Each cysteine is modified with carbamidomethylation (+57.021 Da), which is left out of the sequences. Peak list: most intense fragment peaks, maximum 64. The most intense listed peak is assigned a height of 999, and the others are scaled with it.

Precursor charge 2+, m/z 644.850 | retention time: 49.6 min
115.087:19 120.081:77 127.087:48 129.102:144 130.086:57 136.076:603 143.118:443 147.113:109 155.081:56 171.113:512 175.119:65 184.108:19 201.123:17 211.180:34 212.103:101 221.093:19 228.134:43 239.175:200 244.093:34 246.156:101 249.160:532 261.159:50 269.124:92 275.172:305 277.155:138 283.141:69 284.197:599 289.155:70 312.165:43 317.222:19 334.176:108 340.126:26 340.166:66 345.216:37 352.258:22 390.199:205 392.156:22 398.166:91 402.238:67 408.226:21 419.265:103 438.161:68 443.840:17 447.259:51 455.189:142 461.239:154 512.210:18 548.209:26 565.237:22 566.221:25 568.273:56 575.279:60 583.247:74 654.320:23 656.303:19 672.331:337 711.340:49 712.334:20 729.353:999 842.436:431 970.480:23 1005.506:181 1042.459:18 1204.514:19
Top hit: GLLYIGPNADGAK
Posterior probability: 99%
Formula: C58H93N15O18 | Observed mass: 1287.685 Da
Fragment matches:
y8: 729.353
imm Y: 136.076
b3: 284.197
internal-LY-CO: 249.160
b2: 171.113
a2: 143.118
y9: 842.436
y7: 672.331
y3: 275.172
y4: 390.199
y10: 1005.506
y5: 461.239
y1-H2O: 129.102
internal-PNADG: 455.189
internal-LY: 277.155
y1: 147.113
internal-YIG: 334.176
a4: 419.265
internal-PN: 212.103
internal-GPN: 269.124
internal-PNAD: 398.166
internal-PNA: 283.141
y6: 575.279
y1-NH3: 130.086
internal-GP: 155.081
b4: 447.259
y8-H2O: 711.340
internal-GP-CO: 127.087
internal-ADG: 244.093
y7-H2O: 654.320
y8-NH3: 712.334
internal-PN-CO: 184.108
y2-NH3: 201.123

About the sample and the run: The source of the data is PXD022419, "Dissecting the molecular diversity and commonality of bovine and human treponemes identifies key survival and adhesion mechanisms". The peptides come from proteins digested with trypsin. Data were collected on Q Exactive.